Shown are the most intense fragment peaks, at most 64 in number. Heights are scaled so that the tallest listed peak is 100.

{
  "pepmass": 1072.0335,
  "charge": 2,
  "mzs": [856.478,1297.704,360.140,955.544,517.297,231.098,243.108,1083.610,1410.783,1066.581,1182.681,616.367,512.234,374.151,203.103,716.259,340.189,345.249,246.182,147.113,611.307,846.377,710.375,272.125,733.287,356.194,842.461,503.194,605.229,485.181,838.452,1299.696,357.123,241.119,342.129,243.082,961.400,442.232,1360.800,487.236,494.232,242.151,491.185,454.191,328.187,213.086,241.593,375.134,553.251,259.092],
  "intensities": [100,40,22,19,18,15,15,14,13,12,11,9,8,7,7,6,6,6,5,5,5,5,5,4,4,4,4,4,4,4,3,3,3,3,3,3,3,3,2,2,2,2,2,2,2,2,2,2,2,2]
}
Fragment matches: y1 147.113, a2 203.103, b2-H2O 213.086, b2 231.098, internal PE[Methyl] 241.119, internal QI 242.151, internal NQ 243.108, y2 246.182, internal EE 259.092, internal VGD 272.125, internal IDV 328.187, internal VPE[Methyl] 340.189, b3-H2O 342.129, y3 345.249, internal NQI 356.194, internal EMN-H2O 357.123, b3 360.140, internal MNQ 374.151, internal EMN 375.134, internal DVQV 442.232, internal MNQI 487.236, b4 491.185, internal EMNQ 503.194, internal PE[Methyl]VGD 512.234, y5 517.297, b5 605.229, internal PE[Methyl]VGDV 611.307, y6 616.367, b6-NH3 716.259, b6 733.287, y8-H2O 838.452, b7 846.377, y8 856.478, y9 955.544, b8 961.400, y10-NH3 1066.581, y10 1083.610, y11 1182.681, y12 1297.704, y13 1410.783
Sequences that fit:
1. TEEMNQIDVQVPE[Methyl]VGDVVK: 90%
Mods: methylation on E13
Molecular formula: C91H151N23O34S
Share of listed intensity explained: 94%
Organism: Bacillus subtilis
Measured neutral mass: 2142.052 Da
Order taken from the database: T1-E2, P12-E13, G15-D16

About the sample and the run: Source organism: Bacillus subtilis subsp. subtilis str. 168. Sample conditions: strain: 168. Protease: trypsin. MS used: Q Exactive.